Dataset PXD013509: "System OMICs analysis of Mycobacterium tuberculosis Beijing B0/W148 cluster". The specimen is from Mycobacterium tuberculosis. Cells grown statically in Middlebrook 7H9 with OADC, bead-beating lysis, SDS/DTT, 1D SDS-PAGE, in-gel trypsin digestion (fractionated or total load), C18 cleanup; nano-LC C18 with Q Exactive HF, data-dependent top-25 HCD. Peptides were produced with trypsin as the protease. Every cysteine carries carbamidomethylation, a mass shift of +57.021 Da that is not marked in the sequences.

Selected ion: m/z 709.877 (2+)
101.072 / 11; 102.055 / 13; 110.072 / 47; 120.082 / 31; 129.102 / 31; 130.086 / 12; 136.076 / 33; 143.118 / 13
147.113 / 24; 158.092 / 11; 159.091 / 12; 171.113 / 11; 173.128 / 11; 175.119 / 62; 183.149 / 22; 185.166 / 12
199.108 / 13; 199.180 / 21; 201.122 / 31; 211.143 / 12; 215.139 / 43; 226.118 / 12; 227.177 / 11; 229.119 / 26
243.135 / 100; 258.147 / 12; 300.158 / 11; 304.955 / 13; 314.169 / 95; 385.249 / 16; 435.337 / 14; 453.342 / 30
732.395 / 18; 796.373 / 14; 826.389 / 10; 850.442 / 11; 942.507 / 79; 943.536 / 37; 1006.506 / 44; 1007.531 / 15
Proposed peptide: IEAVPIAGFAQM[+15.9949]R
Confidence: 90%
Modified residues: oxidation on M12
Chemical formula: C63H103N17O18S
Calculated monoisotopic mass: 1417.7388 Da
Cleavages seen: 5 of 12
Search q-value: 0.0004
From protein: 3-oxoacyl-[acyl-carrier-protein] synthase 2 (kasB, P9WQD7)
Taxon: Mycobacterium tuberculosis
Order not fixed by the main ion series: I1-E2, P5-I6, A7-M12
Fragment assignments:
| m/z | ion |
|---|---|
| 175.119 | y1 |
| 796.373 | y7 |
| 1006.506 | y9 |
| 243.135 | b2 |
| 314.169 | b3 |
| 158.092 | y1-NH3 |
| 942.507 | y9-CH4SO |
| 215.139 | a2 |
| 101.072 | immonium Q |
| 102.055 | immonium E |
| 120.082 | immonium F |